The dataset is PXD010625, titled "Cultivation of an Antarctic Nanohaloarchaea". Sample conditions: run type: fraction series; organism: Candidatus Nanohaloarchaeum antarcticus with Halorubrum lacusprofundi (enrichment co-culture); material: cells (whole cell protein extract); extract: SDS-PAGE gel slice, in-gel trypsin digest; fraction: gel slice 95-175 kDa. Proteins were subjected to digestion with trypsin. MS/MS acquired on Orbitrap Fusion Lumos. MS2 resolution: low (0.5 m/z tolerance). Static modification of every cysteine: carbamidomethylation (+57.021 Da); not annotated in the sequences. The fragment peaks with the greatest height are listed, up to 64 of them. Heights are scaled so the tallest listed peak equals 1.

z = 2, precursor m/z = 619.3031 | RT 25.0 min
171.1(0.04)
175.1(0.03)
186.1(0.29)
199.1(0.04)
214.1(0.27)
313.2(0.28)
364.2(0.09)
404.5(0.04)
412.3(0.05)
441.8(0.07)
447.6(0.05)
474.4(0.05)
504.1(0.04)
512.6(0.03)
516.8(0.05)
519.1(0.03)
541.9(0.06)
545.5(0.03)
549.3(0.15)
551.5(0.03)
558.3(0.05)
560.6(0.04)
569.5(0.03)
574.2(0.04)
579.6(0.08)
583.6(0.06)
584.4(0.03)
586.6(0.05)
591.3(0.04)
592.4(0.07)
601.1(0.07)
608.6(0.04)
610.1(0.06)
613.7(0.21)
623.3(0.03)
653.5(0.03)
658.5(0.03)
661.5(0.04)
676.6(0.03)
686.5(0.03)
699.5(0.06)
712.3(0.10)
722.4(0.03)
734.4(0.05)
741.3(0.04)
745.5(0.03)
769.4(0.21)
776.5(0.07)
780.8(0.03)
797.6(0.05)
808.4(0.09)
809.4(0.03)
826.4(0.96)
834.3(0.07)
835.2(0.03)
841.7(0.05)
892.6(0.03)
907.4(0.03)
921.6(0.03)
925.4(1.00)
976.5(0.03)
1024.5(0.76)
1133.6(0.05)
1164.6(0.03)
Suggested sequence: NVVVGGYGQCGK
Estimated probability: 0.99
Modified residues: only the fixed ones
Error: -0.4 ppm
Explained intensity: 64%
Backbone bonds with an ion: 7 of 11
Marked peaks: 364.2 [y3]; 549.3 [y5]; 712.3 [y6]; 769.4 [y7]; 826.4 [y8]; 925.4 [y9]; 1024.5 [y10]; 214.1 [b2]; 313.2 [b3]; 412.3 [b4]; 808.4 [y8-H2O]; 186.1 [a2 or y2-H2O]